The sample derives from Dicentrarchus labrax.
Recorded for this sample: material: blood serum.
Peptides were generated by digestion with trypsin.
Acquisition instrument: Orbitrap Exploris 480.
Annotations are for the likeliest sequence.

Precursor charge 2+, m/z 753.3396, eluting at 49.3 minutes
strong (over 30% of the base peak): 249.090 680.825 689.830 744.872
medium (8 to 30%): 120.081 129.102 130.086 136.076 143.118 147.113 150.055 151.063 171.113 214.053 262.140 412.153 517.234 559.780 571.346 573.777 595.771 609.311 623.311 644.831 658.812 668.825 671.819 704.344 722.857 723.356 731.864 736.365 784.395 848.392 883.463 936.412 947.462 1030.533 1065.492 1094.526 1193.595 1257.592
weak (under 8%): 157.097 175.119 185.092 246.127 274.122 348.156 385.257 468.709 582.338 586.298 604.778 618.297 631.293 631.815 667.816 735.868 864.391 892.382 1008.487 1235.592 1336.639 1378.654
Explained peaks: 175.119 is y1; 385.257 is y3; 848.392 is y7; 947.462 is y8; 1094.526 is y9; 1257.592 is y10; 249.090 is b2; 412.153 is b3; 582.338 is y5-64; 784.395 is y7-64; 883.463 is y8-64; 1030.533 is y9-64; 1193.595 is y10-64; 185.092 is b2-64; 348.156 is b3-64; 120.081 is F immonium; 136.076 is Y immonium
ID: TM(+15.99)YFVSDNM(+15.99)PLR (firm)
Elemental formula: C65H100N16O21S2 | Calculated mass: 1504.6690 Da | Share of listed intensity explained: 26% | Cleavages seen: 6 of 11 | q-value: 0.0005 | Stretches of unproven order: T1-M2, S6-M9, P10-L11